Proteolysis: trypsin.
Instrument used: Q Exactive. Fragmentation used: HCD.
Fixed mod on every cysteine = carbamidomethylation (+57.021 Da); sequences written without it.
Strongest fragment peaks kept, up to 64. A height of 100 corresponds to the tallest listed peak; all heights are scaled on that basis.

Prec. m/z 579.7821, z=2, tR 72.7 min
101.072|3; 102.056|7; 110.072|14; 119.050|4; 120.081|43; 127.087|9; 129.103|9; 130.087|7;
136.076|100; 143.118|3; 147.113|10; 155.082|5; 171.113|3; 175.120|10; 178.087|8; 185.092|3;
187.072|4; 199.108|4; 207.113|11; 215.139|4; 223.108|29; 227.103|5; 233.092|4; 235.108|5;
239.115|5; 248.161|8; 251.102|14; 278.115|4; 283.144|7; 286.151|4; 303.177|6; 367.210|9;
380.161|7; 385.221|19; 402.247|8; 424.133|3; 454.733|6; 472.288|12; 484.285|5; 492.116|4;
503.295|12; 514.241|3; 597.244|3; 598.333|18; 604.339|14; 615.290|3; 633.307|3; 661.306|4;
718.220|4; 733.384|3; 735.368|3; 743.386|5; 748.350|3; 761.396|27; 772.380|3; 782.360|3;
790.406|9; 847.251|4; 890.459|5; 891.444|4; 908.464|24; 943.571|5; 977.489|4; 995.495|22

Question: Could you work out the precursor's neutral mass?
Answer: Evaluating 2 × (m/z − 1.00728) gives 1157.550 Da.

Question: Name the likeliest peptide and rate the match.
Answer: YSFYNVHTK, probability 0.99

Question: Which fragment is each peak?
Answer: Imm-Y at 136.08; Imm-F at 120.08; a2 at 223.11; y6 at 761.40; y7 at 908.46; y8 at 995.50; y3 at 385.22; y5 at 598.33; Imm-H at 110.07; b2 at 251.10; internal SF-CO at 207.11; y1 at 147.11; y1-H2O at 129.10; y3-H2O at 367.21; y2 at 248.16; b3-H2O at 380.16; y1-NH3 at 130.09; y7++ at 454.73; y4 at 484.29; internal HT at 239.12; y6-H2O at 743.39; y7-H2O at 890.46; internal SF at 235.11; b2-H2O at 233.09; y7-NH3 at 891.44; internal YN at 278.12; y8-H2O at 977.49; internal YNVH at 514.24

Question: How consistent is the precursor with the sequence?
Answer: Calculation gives m/z 579.7826, hence an error of -0.8 ppm.

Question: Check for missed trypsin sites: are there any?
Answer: Missed sites: 0.

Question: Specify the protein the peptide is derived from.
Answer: Glycylpeptide N-tetradecanoyltransferase (NMT1, A0A1L1RKT0, Gallus gallus), residues 419 to 427.

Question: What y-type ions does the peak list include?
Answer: y1, y2, y3, y4, y5, y6, y7 and y8.